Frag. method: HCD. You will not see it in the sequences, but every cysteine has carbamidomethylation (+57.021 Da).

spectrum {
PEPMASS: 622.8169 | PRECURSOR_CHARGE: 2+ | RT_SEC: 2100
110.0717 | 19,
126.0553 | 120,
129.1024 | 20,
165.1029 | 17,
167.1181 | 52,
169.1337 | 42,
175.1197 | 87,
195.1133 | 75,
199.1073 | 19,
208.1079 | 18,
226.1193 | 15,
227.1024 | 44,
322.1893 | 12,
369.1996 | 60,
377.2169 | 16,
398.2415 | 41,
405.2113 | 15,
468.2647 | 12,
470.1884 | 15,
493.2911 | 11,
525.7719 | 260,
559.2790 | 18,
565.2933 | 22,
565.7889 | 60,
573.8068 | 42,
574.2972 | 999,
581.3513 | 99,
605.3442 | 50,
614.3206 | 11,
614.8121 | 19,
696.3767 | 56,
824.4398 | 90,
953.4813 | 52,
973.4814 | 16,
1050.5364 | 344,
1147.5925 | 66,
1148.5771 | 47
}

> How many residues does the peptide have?
11 amino acid residues.

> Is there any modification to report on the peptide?
Yes, modified as follows: deamidation on Q4.

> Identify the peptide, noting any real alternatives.
- PPPQ[+0.9840]QDLVGHR (fairly high, 90%)

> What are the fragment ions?
y1: 175.12
y3: 369.20
y4: 468.26
y5: 581.35
y6: 696.38
y7: 824.44
y8: 953.48
y9: 1050.54
y9++: 525.77
y10: 1147.59
y10++: 574.30
b2: 195.11
y10-H2O++: 565.29
y10-NH3++: 565.79
a2: 167.12
PQ[+0.9840]-CO internal: 199.11
PQ[+0.9840] internal: 227.10
PQ[+0.9840]QD internal: 470.19
imm. H: 110.07

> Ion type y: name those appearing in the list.
y1, y3, y4, y5, y6, y7, y8, y9 and y10.

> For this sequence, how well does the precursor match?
-9.4 ppm, based on a calculated m/z of 622.8227.

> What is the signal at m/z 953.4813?
The peak at m/z 953.4813 is y8: the last 8 residues (QQDLVGHR), charge 1+.